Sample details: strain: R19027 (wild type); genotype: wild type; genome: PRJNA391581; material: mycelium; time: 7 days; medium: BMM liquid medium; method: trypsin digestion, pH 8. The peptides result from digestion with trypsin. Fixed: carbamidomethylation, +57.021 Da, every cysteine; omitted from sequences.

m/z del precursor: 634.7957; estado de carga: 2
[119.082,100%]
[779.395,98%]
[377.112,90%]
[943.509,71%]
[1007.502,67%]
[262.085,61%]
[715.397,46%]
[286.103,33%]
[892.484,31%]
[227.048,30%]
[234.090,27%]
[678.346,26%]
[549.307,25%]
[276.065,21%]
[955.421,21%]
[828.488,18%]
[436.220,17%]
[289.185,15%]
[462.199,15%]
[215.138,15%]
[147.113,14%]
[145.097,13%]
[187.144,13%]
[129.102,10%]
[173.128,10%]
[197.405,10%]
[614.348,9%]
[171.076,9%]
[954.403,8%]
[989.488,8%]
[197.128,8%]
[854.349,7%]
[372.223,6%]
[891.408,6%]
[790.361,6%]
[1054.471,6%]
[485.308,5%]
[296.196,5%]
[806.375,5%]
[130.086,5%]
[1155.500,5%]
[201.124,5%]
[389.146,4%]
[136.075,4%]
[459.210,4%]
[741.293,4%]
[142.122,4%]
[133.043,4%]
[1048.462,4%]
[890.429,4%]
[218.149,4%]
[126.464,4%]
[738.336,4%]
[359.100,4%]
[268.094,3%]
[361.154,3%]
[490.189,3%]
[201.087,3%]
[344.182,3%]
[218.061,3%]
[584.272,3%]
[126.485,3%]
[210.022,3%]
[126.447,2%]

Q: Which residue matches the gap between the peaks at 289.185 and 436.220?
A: The gap equals 147.035 and corresponds to methionine (M) with oxidation, which has a residue mass of 147.035.

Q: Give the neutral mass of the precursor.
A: M = (m/z − 1.00728) × 2 = 1267.577 Da.

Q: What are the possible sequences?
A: TCDITELM(+15.99)AAK [0.99]

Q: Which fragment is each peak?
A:
- 147.113: y1
- 218.149: y2
- 289.185: y3
- 436.220: y4
- 549.307: y5
- 678.346: y6
- 779.395: y7
- 892.484: y8
- 1007.502: y9
- 584.272: y10++
- 262.085: b2
- 377.112: b3
- 490.189: b4
- 129.102: y1-H2O
- 130.086: y1-NH3
- 201.124: y2-NH3
- 372.223: y4-CH4SO
- 485.308: y5-CH4SO
- 614.348: y6-CH4SO
- 715.397: y7-CH4SO
- 943.509: y9-CH4SO
- 989.488: y9-H2O
- 359.100: b3-H2O
- 234.090: a2
- 462.199: a4
- 187.144: int IT-CO
- 197.128: int IT-H2O
- 215.138: int IT
- 276.065: int CD
- 344.182: int ITE
- 389.146: int CDI
- 459.210: int DITE
- 133.043: C(cam) immonium

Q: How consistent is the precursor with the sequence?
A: A theoretical m/z of 634.7967 puts the error at -1.6 ppm.

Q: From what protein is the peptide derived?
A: Uncharacterized protein (SMACR_07750, A0A8S8ZPU3), residues 218 to 228.